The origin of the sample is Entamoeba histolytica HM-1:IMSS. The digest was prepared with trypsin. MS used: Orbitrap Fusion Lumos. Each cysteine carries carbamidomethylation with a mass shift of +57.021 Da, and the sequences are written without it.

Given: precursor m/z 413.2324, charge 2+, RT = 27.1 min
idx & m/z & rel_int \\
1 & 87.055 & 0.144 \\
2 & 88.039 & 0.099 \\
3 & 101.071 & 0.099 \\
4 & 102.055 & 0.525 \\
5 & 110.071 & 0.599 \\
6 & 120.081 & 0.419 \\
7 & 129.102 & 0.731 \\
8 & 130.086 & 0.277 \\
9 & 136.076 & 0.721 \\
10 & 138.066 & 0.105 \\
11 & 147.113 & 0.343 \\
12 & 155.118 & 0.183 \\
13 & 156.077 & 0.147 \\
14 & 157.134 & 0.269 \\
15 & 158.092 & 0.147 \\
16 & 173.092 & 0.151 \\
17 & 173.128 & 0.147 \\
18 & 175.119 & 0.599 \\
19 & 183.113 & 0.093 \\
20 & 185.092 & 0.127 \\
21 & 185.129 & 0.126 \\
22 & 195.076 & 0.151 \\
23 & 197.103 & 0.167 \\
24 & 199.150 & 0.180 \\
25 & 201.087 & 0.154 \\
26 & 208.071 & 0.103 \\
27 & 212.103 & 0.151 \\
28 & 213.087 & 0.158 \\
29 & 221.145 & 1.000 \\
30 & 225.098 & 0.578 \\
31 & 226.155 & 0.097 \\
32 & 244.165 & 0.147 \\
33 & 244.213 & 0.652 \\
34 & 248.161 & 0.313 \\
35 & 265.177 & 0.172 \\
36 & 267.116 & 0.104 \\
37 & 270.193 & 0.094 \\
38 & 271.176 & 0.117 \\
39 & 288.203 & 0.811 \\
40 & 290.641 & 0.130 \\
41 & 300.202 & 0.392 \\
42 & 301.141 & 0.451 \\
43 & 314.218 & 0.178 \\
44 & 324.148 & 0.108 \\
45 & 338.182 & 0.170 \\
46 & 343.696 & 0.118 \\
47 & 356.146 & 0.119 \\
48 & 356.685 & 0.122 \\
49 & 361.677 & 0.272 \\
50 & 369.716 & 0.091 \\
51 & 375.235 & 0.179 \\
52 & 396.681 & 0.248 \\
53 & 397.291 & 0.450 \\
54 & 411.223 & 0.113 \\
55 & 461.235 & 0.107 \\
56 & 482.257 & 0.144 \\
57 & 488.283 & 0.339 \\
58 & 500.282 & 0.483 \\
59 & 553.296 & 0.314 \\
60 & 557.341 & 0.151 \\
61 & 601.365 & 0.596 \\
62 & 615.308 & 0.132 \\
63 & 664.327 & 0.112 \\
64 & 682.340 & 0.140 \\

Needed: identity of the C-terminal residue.
R, that is, arginine.

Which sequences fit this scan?
1) SHLAELR (prob. 99%)

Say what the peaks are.
- Imm-E, 102.055
- Imm-H, 110.071
- y_1-NH3, 158.092
- y_1, 175.119
- a_2, 197.103
- b_2, 225.098
- y_2-H2O, 270.193
- y_2-NH3, 271.176
- y_2, 288.203
- b_3, 338.182
- y_6 2+, 369.716
- y_4, 488.283
- y_5, 601.365

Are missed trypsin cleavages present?
Zero.

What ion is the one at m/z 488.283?
The annotation at m/z 488.283 is y_4, which stands for the last 4 residues (AELR), charge 1+.

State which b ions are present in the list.
b2 and b3.